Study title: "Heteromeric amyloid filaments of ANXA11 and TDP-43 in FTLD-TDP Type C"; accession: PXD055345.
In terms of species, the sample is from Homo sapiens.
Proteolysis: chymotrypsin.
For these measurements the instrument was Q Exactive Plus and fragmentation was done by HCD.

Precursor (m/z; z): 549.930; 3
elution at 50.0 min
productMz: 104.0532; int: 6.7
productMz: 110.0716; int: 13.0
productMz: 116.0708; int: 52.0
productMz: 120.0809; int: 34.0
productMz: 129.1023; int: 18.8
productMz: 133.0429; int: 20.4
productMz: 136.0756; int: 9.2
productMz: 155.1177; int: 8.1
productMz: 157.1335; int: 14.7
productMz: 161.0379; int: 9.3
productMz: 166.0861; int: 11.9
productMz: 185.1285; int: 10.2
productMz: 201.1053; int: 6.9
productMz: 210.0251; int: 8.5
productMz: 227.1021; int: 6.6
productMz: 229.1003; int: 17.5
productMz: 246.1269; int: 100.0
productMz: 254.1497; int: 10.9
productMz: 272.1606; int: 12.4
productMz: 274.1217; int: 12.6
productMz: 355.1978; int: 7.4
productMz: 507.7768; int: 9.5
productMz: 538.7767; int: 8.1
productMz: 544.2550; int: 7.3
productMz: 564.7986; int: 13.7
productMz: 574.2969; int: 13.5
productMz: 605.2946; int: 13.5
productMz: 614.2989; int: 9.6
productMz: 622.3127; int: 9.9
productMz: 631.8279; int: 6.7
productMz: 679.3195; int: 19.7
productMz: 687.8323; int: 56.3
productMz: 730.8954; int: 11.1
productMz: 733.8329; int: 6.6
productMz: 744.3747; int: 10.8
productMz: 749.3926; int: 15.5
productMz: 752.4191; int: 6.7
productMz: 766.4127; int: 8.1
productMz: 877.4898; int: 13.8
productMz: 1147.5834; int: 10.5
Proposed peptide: C[Carbamidomethyl]IMDNHKERIANF (99%)
Mods: carbamidomethylation on C1 | Elemental formula: C69H110N22O21S2 | Calculated mass: 1646.7657 Da | Protein: DNA topoisomerase 1 (TOP1, P11387) | Organism: Homo sapiens | Stretches of unproven order: E8-N12
Annotated peaks:
  104.0532 immonium M
  110.0716 immonium H
  120.0809 immonium F
  133.0429 a1
  157.1335 internal IA-CO
  166.0861 y1
  185.1285 internal IA
  246.1269 a2
  274.1217 b2
  507.7768 y8 2+
  544.2550 precursor-NH3 3+
  564.7986 y9 2+
  622.3127 y10 2+
  679.3195 y11-NH3 2+
  687.8323 y11 2+
  744.3747 y12 2+
  749.3926 y6
  877.4898 y7